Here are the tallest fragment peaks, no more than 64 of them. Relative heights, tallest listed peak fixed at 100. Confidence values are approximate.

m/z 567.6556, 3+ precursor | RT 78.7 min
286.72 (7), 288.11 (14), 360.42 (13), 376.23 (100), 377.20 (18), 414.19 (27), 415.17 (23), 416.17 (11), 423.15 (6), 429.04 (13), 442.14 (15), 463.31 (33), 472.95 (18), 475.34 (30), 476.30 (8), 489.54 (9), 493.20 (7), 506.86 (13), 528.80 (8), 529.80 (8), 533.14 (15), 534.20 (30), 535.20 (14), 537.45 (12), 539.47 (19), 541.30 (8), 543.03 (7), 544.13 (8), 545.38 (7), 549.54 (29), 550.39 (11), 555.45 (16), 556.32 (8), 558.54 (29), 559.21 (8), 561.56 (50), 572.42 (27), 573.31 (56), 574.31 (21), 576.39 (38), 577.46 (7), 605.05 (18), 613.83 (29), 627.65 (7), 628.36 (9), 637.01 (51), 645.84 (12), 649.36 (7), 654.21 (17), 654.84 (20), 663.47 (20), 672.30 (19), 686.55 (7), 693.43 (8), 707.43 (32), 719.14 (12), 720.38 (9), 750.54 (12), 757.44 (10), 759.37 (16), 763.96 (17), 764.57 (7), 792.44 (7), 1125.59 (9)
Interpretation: SNNIFLHEGLTVK[TMT6plex]
Posterior probability: 0.99
Also possible: none in contention
Calculated mass: 1699.9460 Da
Error: -0.6 ppm
Matched intensity: 39%
Cleavages seen: 7 of 12
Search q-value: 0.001
Precursor neutral mass: 1699.945 Da
Peaks accounted for:
286.72 7 n/a
288.11 14 a3
360.42 13 n/a
376.23 100 y1
377.20 18 y1 M+1
414.19 27 b7++
415.17 23 n/a
416.17 11 n/a
423.15 6 n/a
429.04 13 n/a
442.14 15 n/a
463.31 33 n/a
472.95 18 n/a
475.34 30 y2
476.30 8 y2 M+1
489.54 9 n/a
493.20 7 n/a
506.86 13 b9++ or y7++
528.80 8 n/a
529.80 8 n/a
533.14 15 n/a
534.20 30 n/a
535.20 14 n/a
537.45 12 n/a
539.47 19 n/a
541.30 8 n/a
543.03 7 n/a
544.13 8 n/a
545.38 7 n/a
549.54 29 n/a
550.39 11 n/a
555.45 16 n/a
556.32 8 n/a
558.54 29 n/a
559.21 8 n/a
561.56 50 parent-H2O+++
572.42 27 n/a
573.31 56 n/a
574.31 21 n/a
576.39 38 y3
577.46 7 y3 M+1
605.05 18 b11-H2O++
613.83 29 b11++
627.65 7 n/a
628.36 9 n/a
637.01 51 y9++
645.84 12 n/a
649.36 7 n/a
654.21 17 n/a
654.84 20 n/a
663.47 20 b12++
672.30 19 n/a
686.55 7 n/a
693.43 8 y10++
707.43 32 n/a
719.14 12 n/a
720.38 9 n/a
750.54 12 y11++
757.44 10 n/a
759.37 16 n/a
763.96 17 n/a
764.57 7 n/a
792.44 7 n/a
1125.59 9 b10 or y8

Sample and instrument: Sampled organism(s): Homo sapiens. Experimental condition: strain: SH-SY5Y; material: cell lysate; extract: streptavidin enrichment of probe-labelled proteins. The proteins underwent trypsin digestion. How were the spectra acquired? On Orbitrap Fusion Lumos, using CID. Fragments were measured at unit resolution, so match them within 0.5 m/z.